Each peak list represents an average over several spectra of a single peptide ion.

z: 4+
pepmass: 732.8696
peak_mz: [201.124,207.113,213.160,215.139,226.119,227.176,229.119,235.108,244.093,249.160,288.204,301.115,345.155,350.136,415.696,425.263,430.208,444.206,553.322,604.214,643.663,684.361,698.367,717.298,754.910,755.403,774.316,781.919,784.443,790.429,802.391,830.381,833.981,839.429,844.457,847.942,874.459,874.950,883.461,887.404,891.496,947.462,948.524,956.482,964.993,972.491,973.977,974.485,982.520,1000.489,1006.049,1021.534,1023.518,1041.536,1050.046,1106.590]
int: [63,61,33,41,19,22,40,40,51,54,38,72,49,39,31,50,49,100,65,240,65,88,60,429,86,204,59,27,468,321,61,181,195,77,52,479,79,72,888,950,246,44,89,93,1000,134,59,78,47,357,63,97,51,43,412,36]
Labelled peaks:
ion	m/z
y2	288.204
y3	425.263
y4	553.322
y5	684.361
y6	755.403
y7	883.461
y8	982.520
y11^2+	698.367
y12^2+	754.910
y13^2+	790.429
y14^2+	847.942
y16^2+	964.993
y16^3+	643.663
y17^2+	1021.534
y18^2+	1050.046
y19^2+	1106.590
b5	604.214
b6	717.298
b7	830.381
b7^2+	415.696
b8	887.404
b8^2+	444.206
b9	1000.489
b17^2+	973.977
y13-NH3^2+	781.919
y14-NH3^2+	839.429
y15-H2O^2+	874.459
y15-NH3^2+	874.950
y16-NH3^2+	956.482
y18-NH3^2+	1041.536
a7	802.391
a9	972.491
int DL-CO	201.124
int YA-CO	207.113
int LL	227.176
int DL	229.119
int YA	235.108
int YAD	350.136
int VQAM	430.208
b17^2+ isotope	974.485
Best hit: C[+57.0215]RGDDLLGIYADAIREQVQAMQHLR (prob. 99%)
Mods: carbamidomethylation on C1
Formula: C123H202N40O39S2
Explained intensity: 82%
Bond coverage: 16 of 24
Protein's organism: Escherichia coli
Order not fixed by the main ion series: C1-D5, Y10-A11, R15-Q17, L24-R25

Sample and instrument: This sample is of Escherichia coli origin. Fragmentation by HCD.